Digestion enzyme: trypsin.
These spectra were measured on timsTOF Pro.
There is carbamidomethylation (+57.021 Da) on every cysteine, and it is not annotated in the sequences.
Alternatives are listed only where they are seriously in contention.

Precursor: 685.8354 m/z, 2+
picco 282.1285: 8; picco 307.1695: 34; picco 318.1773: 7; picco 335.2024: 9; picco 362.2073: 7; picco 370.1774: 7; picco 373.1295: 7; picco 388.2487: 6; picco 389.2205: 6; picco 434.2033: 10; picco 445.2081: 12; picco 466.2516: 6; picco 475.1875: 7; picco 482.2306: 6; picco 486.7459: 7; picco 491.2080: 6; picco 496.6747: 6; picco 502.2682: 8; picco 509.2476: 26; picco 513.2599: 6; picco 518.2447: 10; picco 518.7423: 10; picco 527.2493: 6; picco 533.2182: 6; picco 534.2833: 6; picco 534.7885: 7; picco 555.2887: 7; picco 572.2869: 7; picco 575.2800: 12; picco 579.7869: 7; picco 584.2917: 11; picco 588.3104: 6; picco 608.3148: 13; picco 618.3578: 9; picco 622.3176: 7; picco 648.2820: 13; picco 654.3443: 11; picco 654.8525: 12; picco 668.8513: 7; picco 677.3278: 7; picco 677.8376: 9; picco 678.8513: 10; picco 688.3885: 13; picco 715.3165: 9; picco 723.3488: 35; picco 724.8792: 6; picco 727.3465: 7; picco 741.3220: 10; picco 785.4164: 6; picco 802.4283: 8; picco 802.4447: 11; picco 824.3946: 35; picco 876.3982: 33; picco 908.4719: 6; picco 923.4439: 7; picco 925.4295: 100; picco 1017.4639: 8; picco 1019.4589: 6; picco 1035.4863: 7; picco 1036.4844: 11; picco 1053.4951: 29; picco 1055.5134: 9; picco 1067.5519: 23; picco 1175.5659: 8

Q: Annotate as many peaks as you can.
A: 509.2476 = y5, 608.3148 = y6 +V, 723.3488 = y7 +D, 824.3946 = y8 +T, 925.4295 = y9 +T, 1053.4951 = y10 +Q, 527.2493 = y10^2, 318.1773 = b3 +GFI, 1036.4844 = b10, 1035.4863 = y10-H2O, 518.2447 = y10-H2O^2, 518.7423 = y10-NH3^2, 575.2800 = y11-NH3^2, 1019.4589 = b10-NH3, 677.3278 = parent-NH3^2

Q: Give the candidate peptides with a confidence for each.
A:
1. GFIQTTDVSSSTK [confident, 99%]